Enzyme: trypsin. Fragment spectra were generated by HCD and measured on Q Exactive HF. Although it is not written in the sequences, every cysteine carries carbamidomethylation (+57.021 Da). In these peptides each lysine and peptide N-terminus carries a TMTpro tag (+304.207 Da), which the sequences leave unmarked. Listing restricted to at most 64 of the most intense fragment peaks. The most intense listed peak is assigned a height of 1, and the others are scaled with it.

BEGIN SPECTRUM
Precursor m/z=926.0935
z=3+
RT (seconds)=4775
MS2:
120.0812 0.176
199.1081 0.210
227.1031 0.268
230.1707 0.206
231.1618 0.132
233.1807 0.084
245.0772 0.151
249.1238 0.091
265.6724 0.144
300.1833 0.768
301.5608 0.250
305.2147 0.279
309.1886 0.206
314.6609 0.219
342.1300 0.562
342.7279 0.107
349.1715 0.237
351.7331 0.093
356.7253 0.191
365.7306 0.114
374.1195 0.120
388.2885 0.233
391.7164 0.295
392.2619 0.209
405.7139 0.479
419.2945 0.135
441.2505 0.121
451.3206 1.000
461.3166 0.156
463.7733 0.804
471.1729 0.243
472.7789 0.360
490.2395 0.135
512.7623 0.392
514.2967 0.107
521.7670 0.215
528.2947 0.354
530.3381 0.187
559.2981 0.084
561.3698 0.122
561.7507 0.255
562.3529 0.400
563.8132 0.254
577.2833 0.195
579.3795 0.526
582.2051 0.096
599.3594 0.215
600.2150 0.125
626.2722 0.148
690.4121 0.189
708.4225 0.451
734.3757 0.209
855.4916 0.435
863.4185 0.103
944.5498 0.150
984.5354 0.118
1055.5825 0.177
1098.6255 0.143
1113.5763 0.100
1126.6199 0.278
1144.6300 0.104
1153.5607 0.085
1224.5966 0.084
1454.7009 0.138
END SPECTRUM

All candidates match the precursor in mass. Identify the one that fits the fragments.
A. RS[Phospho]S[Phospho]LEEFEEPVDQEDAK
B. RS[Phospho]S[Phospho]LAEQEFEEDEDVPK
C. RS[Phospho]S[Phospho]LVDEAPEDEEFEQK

Choice C (RS[Phospho]S[Phospho]LVDEAPEDEEFEQK). b and y ion matches: 4 for A, 4 for B and 12 for C.

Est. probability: 0.99
Marked peaks:
* 451.3206 = y1+
* 579.3795 = y2+
* 708.4225 = y3+
* 855.4916 = y4+
* 984.5354 = y5+
* 1113.5763 = y6+
* 1454.7009 = y9+
* 461.3166 = b1+
* 231.1618 = b1++
* 314.6609 = b2++
* 561.7507 = b6++
* 626.2722 = b7++
* 561.3698 = y2-H2O+
* 562.3529 = y2-NH3+
* 690.4121 = y3-H2O+
* 530.3381 = b2-H3PO4+
* 265.6724 = b2-H3PO4++
* 349.1715 = b3-H3PO4++
* 405.7139 = b4-H3PO4++
* 512.7623 = b6-H3PO4++
* 1153.5607 = b7-H3PO4+
* 577.2833 = b7-H3PO4++
* 1224.5966 = b8-H3PO4+
* 199.1081 = int(PE-CO)
* 227.1031 = int(PE)
* 245.0772 = int(DE)
* 342.1300 = int(PED)
* 374.1195 = int(EDE)
* 471.1729 = int(PEDE)
* 600.2150 = int(PEDEE)
* 120.0812 = immonium F
* 305.2147 = cleaved tag